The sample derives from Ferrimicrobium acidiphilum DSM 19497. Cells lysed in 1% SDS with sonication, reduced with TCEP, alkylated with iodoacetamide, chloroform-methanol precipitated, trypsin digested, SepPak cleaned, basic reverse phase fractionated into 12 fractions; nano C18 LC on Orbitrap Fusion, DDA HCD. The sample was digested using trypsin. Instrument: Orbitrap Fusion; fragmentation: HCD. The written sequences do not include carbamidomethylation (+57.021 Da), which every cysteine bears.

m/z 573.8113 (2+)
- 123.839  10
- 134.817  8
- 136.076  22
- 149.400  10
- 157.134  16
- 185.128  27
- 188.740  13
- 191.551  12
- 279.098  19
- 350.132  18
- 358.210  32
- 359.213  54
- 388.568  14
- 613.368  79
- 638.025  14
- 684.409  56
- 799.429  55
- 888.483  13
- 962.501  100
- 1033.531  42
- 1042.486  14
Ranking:
1. IAYDAPLEVR (near certain)
Modified residues: none
Error: -0.0 ppm
Share of listed intensity explained: 69%
Bonds covered: 5 of 9
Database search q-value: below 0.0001
Observed mass: 1145.608 Da
Peaks accounted for: y5+ at 613.368; y6+ +A at 684.409; y7+ +D at 799.429; y8+ +Y at 962.501; y9+ +A at 1033.531; b2+ +IA at 185.128; a2+ at 157.134; int. YD at 279.098; int. AYD at 350.132; imm Y at 136.076